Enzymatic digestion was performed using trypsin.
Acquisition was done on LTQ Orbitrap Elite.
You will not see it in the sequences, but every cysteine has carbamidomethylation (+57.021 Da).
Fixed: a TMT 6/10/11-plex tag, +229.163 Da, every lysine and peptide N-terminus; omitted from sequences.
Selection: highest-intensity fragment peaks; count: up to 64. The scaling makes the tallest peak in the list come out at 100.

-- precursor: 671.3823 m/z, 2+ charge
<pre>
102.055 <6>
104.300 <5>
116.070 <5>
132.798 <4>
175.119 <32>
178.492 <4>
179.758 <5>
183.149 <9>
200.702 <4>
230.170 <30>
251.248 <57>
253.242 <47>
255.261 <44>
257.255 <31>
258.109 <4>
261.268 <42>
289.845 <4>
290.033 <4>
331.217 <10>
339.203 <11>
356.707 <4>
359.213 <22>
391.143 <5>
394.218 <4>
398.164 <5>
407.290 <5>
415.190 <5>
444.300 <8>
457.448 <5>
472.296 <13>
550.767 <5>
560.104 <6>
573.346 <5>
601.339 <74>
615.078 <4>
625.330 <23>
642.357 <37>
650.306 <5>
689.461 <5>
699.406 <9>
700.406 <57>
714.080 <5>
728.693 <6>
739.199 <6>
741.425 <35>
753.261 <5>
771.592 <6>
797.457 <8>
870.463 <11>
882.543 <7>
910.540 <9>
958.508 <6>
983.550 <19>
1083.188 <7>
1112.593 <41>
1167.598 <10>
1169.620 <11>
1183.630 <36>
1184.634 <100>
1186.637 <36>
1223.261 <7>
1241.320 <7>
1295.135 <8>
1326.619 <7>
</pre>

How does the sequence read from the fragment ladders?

Precursor m/z = 671.3823, charge = 2+, neutral mass = 1340.750 Da.

y series | from C-terminus | start H2O + H+ (19.018):
y1 175.119: +156.101 = R
y ion 642.357: +467.238 = a gap that this step does not resolve
y ion 741.425: +99.068 = V
y ion 870.463: +129.038 = E
y ion 983.550: +113.087 = L/I
MH+ exceeds the last y ion by 358.21, corresponding to E with the terminal +229.16

b fragments, read from the N-terminus, starting with one proton (1.007):
b1 359.213: +358.206 = E with the terminal +229.16
b2 472.296: +113.083 = L/I
b3 601.339: +129.043 = E
b4 700.406: +99.067 = V
b5 797.457: +97.051 = P
b6 910.540: +113.083 = L/I
MH+ minus water minus the last b ion: 413.21 = a gap that this step does not resolve

Between the cleavages of b 910.540 and y 175.119, by the precursor mass: 257.11 = possibly A + W, or E + Q (order not shown)

Partial sequence: ELEVPL[257.11]R. Any L could be I.

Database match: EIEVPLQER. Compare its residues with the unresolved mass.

The gap of 257.11 is QE, calculated 257.101.
Total: 1340.750 Da calculated, 1340.750 Da from the precursor.

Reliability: 99%
Fragment assignments: 175.119: y_1+ | 642.357: y_5+ | 741.425: y_6+ | 870.463: y_7+ | 983.550: y_8+ | 359.213: b_1+ | 472.296: b_2+ | 601.339: b_3+ | 700.406: b_4+ | 797.457: b_5+ | 910.540: b_6+ | 415.190: y_3-NH3+ | 625.330: y_5-NH3+ | 331.217: a_1+ | 444.300: a_2+ | 573.346: a_3+ | 882.543: a_6+ | 339.203: int PLQ | 102.055: immonium E | 230.170: tag ion